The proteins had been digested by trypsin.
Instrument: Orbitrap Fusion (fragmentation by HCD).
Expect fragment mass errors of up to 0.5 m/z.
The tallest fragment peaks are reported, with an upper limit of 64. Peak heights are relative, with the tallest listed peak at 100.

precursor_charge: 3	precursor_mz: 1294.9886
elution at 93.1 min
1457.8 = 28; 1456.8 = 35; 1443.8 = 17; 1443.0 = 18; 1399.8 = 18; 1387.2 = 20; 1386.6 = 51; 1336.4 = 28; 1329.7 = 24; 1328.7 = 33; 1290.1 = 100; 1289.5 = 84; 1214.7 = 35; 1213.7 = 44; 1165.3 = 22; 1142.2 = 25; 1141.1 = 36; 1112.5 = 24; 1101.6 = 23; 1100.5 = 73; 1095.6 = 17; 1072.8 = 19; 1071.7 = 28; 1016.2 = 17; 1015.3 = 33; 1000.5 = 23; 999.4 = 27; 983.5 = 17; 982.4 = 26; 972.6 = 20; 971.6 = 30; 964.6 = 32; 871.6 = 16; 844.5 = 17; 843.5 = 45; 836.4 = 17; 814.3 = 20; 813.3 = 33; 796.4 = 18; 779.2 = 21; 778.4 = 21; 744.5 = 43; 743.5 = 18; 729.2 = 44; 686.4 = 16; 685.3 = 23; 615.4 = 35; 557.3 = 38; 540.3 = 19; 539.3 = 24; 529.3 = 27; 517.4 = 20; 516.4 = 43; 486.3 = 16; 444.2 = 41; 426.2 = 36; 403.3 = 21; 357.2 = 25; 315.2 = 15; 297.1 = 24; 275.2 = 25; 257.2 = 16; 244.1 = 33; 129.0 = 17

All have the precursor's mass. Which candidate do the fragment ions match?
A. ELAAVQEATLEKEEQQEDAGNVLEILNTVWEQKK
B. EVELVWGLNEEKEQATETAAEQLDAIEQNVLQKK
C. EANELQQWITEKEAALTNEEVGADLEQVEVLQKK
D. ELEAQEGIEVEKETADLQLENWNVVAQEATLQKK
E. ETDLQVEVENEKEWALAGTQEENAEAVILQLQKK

Candidate C. The matched b and y ions number 4 for A, 8 for B, 30 for C, 9 for D and 6 for E.

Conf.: 99%
Fragment annotation: 1100.5 (y9+) | 1386.6 (y25++) | 843.5 (y7+) | 729.2 (y13++) | 1213.7 (y10+) | 516.4 (y4+) | 744.5 (y6+) | 444.2 (b4+) | 557.3 (b5+) | 426.2 (b4-H2O+) | 1456.8 (y13+) | 615.4 (y5+) | 1214.7 (y10+ iso1) | 813.3 (b7+) | 1328.7 (y11+) | 1015.3 (y18++) | 964.6 (y17++) | 971.6 (y8+) | 1071.7 (y19++) | 1457.8 (y13+ iso1) | 999.4 (b8+) | 529.3 (a5+) | 982.4 (b8-NH3+) | 275.2 (y2+) | 1329.7 (y11+ iso1) | 297.1 (b3-H2O+) | 539.3 (b5-H2O+) | 1112.5 (b9+) | 1101.6 (y9+ iso1) | 685.3 (b6+) | 778.4 (y14++) | 403.3 (y3+) | 517.4 (y4+ iso1) | 972.6 (y8+ iso1) | 814.3 (b7+ iso1) | 796.4 (b7-NH3+) | 1399.8 (y12+) | 1443.0 (y26++) | 1095.6 (b9-NH3+) | 836.4 (b14++) | 844.5 (y7+ iso1) | 983.5 (b8-NH3+ iso1) | 486.3 (y8++) | 257.2 (y2-H2O+) | 871.6 (b15++) | 315.2 (b3+)